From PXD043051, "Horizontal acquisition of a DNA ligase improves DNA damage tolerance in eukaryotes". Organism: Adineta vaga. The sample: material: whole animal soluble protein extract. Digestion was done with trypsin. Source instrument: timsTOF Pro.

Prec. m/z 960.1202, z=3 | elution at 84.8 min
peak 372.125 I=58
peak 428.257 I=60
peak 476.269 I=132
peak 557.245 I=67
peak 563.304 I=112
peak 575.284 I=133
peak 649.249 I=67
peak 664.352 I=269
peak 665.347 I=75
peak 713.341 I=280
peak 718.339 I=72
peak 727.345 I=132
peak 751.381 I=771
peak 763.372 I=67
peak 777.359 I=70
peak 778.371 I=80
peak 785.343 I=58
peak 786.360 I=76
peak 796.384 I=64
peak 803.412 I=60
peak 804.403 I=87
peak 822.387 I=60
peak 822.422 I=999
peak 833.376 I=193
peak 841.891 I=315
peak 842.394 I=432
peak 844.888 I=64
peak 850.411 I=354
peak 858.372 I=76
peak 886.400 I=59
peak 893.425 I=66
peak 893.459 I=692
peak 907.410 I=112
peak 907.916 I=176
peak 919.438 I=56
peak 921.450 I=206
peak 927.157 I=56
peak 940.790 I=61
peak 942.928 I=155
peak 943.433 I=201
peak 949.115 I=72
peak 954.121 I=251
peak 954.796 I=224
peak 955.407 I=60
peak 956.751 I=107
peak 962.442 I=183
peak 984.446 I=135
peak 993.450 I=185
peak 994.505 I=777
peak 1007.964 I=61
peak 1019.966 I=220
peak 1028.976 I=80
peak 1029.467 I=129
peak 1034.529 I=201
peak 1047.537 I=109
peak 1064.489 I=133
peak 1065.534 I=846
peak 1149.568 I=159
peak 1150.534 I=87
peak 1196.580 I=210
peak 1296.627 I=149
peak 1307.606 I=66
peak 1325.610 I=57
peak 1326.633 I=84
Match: EK(cam)LC(cam)YVALDFEQEMATAASTSSLEK
Probability correct: 0.70
Runners-up: none in contention
Precursor neutral mass: 2877.339 Da
Ions assigned:
peak 372.125 I=58 = ?
peak 428.257 I=60 = ?
peak 476.269 I=132 = y4
peak 557.245 I=67 = ?
peak 563.304 I=112 = y5
peak 575.284 I=133 = b9^2+
peak 649.249 I=67 = ?
peak 664.352 I=269 = y6
peak 665.347 I=75 = ?
peak 713.341 I=280 = b11^2+
peak 718.339 I=72 = y14-H2O^2+
peak 727.345 I=132 = y14^2+
peak 751.381 I=771 = y7
peak 763.372 I=67 = ?
peak 777.359 I=70 = b12^2+
peak 778.371 I=80 = ?
peak 785.343 I=58 = ?
peak 786.360 I=76 = ?
peak 796.384 I=64 = ?
peak 803.412 I=60 = ?
peak 804.403 I=87 = y8-H2O
peak 822.387 I=60 = ?
peak 822.422 I=999 = y8
peak 833.376 I=193 = b6-NH3
peak 841.891 I=315 = b13^2+
peak 842.394 I=432 = b13^2+ isotope
peak 844.888 I=64 = ?
peak 850.411 I=354 = b6
peak 858.372 I=76 = ?
peak 886.400 I=59 = ?
peak 893.425 I=66 = ?
peak 893.459 I=692 = y9
peak 907.410 I=112 = b14^2+
peak 907.916 I=176 = b14^2+ isotope
peak 919.438 I=56 = ?
peak 921.450 I=206 = b7
peak 927.157 I=56 = ?
peak 940.790 I=61 = ?
peak 942.928 I=155 = b15^2+
peak 943.433 I=201 = b15^2+ isotope
peak 949.115 I=72 = ?
peak 954.121 I=251 = parent-H2O^3+
peak 954.796 I=224 = ?
peak 955.407 I=60 = ?
peak 956.751 I=107 = ?
peak 962.442 I=183 = ?
peak 984.446 I=135 = b16-H2O^2+
peak 993.450 I=185 = b16^2+
peak 994.505 I=777 = y10
peak 1007.964 I=61 = ?
peak 1019.966 I=220 = b17-H2O^2+
peak 1028.976 I=80 = b17^2+
peak 1029.467 I=129 = ?
peak 1034.529 I=201 = b8
peak 1047.537 I=109 = y11-H2O
peak 1064.489 I=133 = b18^2+
peak 1065.534 I=846 = y11
peak 1149.568 I=159 = b9
peak 1150.534 I=87 = ?
peak 1196.580 I=210 = y12
peak 1296.627 I=149 = b10
peak 1307.606 I=66 = y13-H2O
peak 1325.610 I=57 = y13
peak 1326.633 I=84 = ?